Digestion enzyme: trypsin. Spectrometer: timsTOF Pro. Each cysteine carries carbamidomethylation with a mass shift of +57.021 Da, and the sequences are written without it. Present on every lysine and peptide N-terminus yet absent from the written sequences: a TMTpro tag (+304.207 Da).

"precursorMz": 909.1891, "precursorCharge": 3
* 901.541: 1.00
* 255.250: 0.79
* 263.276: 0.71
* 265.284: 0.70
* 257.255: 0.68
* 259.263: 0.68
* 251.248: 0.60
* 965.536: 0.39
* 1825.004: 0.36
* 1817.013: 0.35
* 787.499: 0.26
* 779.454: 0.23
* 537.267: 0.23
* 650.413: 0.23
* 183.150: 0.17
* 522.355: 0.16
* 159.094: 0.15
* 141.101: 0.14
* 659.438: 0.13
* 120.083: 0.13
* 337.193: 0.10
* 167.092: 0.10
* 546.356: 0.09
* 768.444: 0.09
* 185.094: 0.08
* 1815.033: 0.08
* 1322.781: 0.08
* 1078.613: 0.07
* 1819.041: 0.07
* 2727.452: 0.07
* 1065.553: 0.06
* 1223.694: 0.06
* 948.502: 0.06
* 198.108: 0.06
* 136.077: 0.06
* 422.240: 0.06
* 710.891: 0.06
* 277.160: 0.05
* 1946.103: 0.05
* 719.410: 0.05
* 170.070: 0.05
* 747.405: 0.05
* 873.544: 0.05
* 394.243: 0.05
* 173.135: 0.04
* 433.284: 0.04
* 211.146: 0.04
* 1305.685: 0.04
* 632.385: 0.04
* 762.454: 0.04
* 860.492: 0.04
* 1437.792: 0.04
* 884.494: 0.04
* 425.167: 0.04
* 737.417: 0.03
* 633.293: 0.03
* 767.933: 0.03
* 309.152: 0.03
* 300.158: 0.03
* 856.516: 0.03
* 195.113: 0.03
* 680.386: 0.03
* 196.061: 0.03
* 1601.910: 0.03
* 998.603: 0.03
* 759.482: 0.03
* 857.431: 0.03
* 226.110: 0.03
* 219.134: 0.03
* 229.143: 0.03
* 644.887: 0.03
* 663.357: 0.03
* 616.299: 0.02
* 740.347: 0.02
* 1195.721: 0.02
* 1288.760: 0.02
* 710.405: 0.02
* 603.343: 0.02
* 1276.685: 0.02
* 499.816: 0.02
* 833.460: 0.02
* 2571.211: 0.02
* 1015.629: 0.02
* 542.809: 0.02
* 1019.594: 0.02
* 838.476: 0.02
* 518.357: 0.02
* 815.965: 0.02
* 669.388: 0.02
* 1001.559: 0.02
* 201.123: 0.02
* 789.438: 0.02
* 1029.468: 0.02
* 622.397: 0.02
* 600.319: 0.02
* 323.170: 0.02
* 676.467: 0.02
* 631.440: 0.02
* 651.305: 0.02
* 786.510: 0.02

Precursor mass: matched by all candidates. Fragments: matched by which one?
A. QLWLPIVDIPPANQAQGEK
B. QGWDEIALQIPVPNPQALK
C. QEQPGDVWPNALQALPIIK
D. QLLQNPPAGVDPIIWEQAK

Option D, QLLQNPPAGVDPIIWEQAK.

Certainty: 99%
Fragment assignments:
m/z 159.094: Imm-W
m/z 323.170: int(PPAG)
m/z 422.240: int(PPAGV)
m/z 518.357: a2
m/z 522.355: y2
m/z 537.267: int(PPAGVD)
m/z 546.356: b2
m/z 631.440: a3
m/z 644.887: y8++
m/z 650.413: y3
m/z 659.438: b3
m/z 779.454: y4
m/z 787.499: b4
m/z 815.965: y12++
m/z 873.544: a5
m/z 901.541: b5
m/z 948.502: y5-NH3
m/z 965.536: y5
m/z 998.603: b6
m/z 1078.613: y6
m/z 1223.694: b9
m/z 1288.760: y8
m/z 1322.781: b10
m/z 1437.792: b11
m/z 1825.004: y14